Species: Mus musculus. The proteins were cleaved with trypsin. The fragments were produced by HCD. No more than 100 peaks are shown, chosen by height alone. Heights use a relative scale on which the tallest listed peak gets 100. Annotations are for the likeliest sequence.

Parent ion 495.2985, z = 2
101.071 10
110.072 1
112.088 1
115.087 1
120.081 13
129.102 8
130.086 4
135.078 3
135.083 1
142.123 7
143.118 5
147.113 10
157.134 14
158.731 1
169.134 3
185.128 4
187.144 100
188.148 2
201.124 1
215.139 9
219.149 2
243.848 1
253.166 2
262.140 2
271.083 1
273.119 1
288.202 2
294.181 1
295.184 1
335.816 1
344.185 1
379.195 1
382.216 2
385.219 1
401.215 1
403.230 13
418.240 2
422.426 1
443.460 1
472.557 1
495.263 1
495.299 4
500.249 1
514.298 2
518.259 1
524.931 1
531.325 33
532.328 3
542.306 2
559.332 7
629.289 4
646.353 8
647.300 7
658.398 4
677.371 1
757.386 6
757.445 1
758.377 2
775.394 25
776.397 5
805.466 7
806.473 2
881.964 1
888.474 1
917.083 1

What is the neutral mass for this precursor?
988.582 Da, calculated as (m/z − 1.00728) × 2.

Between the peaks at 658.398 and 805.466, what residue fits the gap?
The gap comes to 147.068. The residue that fits is phenylalanine (F), residue mass 147.068.

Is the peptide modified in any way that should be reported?
No, none.

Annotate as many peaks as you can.
y(1) +K: 147.113
y(5): 559.332
y(6) +V: 658.398
y(7) +F: 805.466
b(2) +AI: 185.128
y(1)-H2O: 129.102
y(1)-NH3: 130.086
y(5)-NH3: 542.306
a(2): 157.134
prec++: 495.299
Imm-Q: 101.071
Imm-R-NH3: 112.088
Imm-F: 120.081
y(7) 13C: 806.473

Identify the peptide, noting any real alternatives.
AIFVGRAQK, very strong, 99%
Looks chimeric with: TIEDLRDK [z=2] - b(2) 215.139, y(2) 262.140, y(3) 418.240, y(4) 531.325, y(5) 646.353, y(6) 775.394, y(7) 888.474